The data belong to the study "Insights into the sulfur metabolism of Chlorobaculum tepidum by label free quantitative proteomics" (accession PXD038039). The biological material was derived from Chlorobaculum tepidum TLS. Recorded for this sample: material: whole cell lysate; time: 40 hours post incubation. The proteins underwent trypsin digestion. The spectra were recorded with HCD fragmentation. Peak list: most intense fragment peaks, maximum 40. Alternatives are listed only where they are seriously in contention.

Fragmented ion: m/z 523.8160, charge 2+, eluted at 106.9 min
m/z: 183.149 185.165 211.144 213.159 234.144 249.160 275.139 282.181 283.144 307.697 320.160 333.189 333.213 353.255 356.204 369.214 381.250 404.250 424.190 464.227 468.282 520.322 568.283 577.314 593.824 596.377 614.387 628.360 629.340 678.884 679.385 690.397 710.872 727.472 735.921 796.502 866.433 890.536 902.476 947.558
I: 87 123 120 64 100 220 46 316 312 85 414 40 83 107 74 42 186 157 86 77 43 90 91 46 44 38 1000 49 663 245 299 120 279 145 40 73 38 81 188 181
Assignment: VGYIPIAVSK
Confidence: confident
Alternatives: none
Calculated mass: 1045.6172 Da
Precursor error: +0.3 ppm
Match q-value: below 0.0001
Protein's organism: Chlorobaculum tepidum
Neutral mass: 1045.617 Da
Assignments: y2 = 234.144; internal PIA = 282.181; y6^2 = 307.697; b3 = 320.160; y3 = 333.213; internal PIAV = 381.250; y4 = 404.250; internal PIAVS = 468.282; y6-H2O = 596.377; y6 = 614.387; y7 = 727.472; y8 = 890.536; y9 = 947.558
Probably mixed in: FYAQRPDLIMTGR/3 at m/z 523.27, with y3 = 333.189; y4 = 464.227; y5 = 577.314; y6 = 690.397; y8 = 902.476